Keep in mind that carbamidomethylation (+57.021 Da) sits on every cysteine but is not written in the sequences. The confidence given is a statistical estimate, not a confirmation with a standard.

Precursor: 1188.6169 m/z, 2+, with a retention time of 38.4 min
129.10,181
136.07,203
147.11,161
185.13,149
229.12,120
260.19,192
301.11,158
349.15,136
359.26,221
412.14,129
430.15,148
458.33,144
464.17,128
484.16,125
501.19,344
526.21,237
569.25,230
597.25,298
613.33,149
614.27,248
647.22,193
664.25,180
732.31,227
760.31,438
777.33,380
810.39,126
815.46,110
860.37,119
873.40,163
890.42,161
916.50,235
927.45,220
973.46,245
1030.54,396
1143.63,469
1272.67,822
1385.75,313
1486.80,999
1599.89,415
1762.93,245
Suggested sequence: IAEDNAYITIELNTNNEVVIK
ID confidence: 99%
Lower-ranked matches: n/a
Modifications: none
Elemental formula: C104H170N26O37
Calculated monoisotopic mass: 2375.2220 Da
Precursor mass error: -1.2 ppm
Bond coverage: 14 of 20
Species: Vibrio cholerae
Explained peaks:
ion	m/z
y1	147.11
y2	260.19
y3	359.26
y4	458.33
y7	815.46
y8	916.50
y9	1030.54
y10	1143.63
y11	1272.67
y12	1385.75
y13	1486.80
y14	1599.89
y15	1762.93
b2	185.13
b6	614.27
b7	777.33
b8	890.42
y1-H2O	129.10
b5-NH3	526.21
b6-NH3	597.25
b7-NH3	760.31
b8-NH3	873.40
b9-H2O	973.46
int. EV	229.12
int. DNA	301.11
int. NAY	349.15
int. AEDN	430.15
int. DNAY	464.17
Y immonium	136.07

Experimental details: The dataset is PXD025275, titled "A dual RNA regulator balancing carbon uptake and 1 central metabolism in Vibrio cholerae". The biological material was derived from Vibrio cholerae O1 biovar El Tor str. N16961. Conditions of this sample: material: cell lysate immunoprecipitate; genotype: wild type with SPA-tagged vcdP over-expression plasmid; treatment: anti-FLAG pull-down; medium: LB; time: mid-log phase. Proteolysis was carried out with trypsin. Precursors were fragmented using HCD; instrument: Q Exactive Plus.